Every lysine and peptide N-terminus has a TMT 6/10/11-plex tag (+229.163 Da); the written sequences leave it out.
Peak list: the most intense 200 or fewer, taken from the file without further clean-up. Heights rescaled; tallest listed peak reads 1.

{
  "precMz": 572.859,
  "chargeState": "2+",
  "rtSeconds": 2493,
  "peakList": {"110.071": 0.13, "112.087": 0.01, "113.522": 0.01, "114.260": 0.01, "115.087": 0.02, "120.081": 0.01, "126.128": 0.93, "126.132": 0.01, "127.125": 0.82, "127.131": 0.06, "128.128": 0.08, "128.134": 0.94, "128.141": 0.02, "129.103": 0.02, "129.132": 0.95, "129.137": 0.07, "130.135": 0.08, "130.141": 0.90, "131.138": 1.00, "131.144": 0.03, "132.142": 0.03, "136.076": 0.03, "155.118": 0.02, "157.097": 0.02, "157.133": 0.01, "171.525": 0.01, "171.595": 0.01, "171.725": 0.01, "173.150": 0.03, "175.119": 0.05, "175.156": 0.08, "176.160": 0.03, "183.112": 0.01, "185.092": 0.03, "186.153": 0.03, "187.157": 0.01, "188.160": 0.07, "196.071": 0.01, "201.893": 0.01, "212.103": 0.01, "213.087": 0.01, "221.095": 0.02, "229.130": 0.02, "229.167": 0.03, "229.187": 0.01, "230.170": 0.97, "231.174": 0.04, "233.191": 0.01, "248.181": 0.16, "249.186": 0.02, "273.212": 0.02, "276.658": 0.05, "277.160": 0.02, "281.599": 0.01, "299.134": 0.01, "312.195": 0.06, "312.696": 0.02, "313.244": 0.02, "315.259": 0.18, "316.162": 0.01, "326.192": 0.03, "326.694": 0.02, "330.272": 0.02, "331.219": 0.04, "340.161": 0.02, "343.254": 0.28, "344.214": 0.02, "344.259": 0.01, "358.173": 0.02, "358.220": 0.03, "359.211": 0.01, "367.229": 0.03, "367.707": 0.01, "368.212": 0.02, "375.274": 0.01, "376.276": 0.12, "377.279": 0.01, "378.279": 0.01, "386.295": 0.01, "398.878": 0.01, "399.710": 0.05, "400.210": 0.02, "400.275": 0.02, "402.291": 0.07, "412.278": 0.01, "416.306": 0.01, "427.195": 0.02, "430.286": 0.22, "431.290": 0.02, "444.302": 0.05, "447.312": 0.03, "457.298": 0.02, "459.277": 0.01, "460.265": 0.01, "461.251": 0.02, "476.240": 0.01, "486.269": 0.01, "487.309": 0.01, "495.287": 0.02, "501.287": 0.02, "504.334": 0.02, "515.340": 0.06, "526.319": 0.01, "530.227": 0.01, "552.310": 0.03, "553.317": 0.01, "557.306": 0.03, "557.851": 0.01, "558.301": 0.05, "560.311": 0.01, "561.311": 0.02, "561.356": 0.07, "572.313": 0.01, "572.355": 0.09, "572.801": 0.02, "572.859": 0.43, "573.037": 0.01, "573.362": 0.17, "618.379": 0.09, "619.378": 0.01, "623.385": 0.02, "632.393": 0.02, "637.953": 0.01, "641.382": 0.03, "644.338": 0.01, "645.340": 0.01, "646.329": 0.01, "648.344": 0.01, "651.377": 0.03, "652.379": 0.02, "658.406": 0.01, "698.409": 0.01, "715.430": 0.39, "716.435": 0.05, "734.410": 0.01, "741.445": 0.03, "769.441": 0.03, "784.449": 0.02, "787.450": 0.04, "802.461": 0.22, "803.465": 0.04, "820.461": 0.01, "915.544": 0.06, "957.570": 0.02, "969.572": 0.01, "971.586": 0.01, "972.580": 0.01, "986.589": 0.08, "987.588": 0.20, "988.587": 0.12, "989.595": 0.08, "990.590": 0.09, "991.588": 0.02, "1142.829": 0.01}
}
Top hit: LSPGGQK
Match confidence: very strong
Also possible: none
Chemical formula: C45[13C]8H91N11[15N]2O14 | Share of listed intensity explained: 75% | Cleavages seen: 6 of 6 | Protein: Membrane-bound acylglycerophosphatidylinositol O-acyltransferase MBOAT7 (MBOAT7, Q96N66) | Location: 387-393 | Measured neutral mass: 1143.703 Da
What each peak is:
126.13 → reporter ion
126.13 → reporter ion
127.13 → reporter ion
127.13 → reporter ion
128.13 → reporter ion
128.13 → reporter ion
128.14 → reporter ion
129.13 → reporter ion
129.14 → reporter ion
130.14 → reporter ion
130.14 → reporter ion
131.14 → reporter ion
131.14 → reporter ion
132.14 → reporter ion+i
212.10 → internal-PGG
230.17 → cleaved tag
231.17 → cleaved tag+i
299.13 → internal-SPGG
315.26 → a1
340.16 → internal-PGGQ
343.25 → b1
344.26 → b1+i
358.22 → y5^2
376.28 → y1
377.28 → y1+i
402.29 → a2
412.28 → b2-H2O
430.29 → b2
431.29 → b2+i
487.31 → y2-NH3
504.33 → y2
561.36 → y3
572.86 → parent^2
573.36 → parent^2+i
618.38 → y4
619.38 → y4+i
641.38 → b5
698.41 → y5-NH3
715.43 → y5
716.44 → y5+i
741.45 → a6
769.44 → b6
784.45 → y6-H2O
802.46 → y6
803.47 → y6+i

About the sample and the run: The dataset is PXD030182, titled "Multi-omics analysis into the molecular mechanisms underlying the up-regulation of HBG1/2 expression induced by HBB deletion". Material from Homo sapiens was analysed. Experimental condition: strain: HUDEP2; material: cells; mixed conditions: wild type and HBB knockout. The protease here was trypsin. Acquired on LTQ Orbitrap with HCD.